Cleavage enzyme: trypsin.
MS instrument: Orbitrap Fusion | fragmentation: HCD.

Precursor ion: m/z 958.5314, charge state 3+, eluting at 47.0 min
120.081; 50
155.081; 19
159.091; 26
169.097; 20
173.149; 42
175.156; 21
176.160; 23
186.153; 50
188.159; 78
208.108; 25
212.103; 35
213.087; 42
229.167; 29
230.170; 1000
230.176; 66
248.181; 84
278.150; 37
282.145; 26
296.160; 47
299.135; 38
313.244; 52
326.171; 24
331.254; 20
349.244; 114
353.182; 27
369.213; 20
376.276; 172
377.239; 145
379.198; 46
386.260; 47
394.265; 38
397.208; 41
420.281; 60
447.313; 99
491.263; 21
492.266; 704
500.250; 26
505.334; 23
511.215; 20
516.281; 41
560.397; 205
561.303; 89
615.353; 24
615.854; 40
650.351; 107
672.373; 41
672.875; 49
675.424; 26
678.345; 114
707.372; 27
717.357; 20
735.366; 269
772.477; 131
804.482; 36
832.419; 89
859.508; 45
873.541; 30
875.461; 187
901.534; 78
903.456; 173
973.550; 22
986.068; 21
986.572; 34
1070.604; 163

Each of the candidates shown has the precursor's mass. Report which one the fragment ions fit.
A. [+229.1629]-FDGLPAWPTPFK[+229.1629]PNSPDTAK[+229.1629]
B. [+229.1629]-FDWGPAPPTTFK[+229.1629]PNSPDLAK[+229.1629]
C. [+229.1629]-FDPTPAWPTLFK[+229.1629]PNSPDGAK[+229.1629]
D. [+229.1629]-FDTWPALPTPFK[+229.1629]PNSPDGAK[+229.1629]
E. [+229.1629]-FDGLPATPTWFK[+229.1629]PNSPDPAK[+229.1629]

Option B: [+229.1629]-FDWGPAPPTTFK[+229.1629]PNSPDLAK[+229.1629]. b and y ions with a match: 4 for A, 15 for B, 4 for C, 4 for D and 4 for E.

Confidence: 0.99
Annotation: 120.08 [imm F], 155.08 [internal GP], 159.09 [imm W], 169.10 [internal PA], 212.10 [internal PN], 213.09 [internal PD], 230.17 [whole tag], 278.15 [internal PPT-18], 296.16 [internal PPT], 299.14 [internal PNS], 326.17 [internal PDL], 349.24 [a1], 376.28 [y1], 377.24 [b1], 397.21 [internal PPTT], 447.31 [y2], 492.27 [b2], 505.33 [internal FK[+229.1629]], 511.22 [internal PNSPD], 560.40 [y3], 650.35 [a3], 675.42 [y4], 678.35 [b3], 707.37 [a4], 717.36 [b4-18], 735.37 [b4], 772.48 [y5], 804.48 [internal PTTFK[+229.1629]], 832.42 [b5], 859.51 [y6], 875.46 [a6], 901.53 [internal PPTTFK[+229.1629]], 903.46 [b6], 973.55 [y7], 986.07 [y14^2], 986.57 [y14^2 iso1], 1070.60 [y8]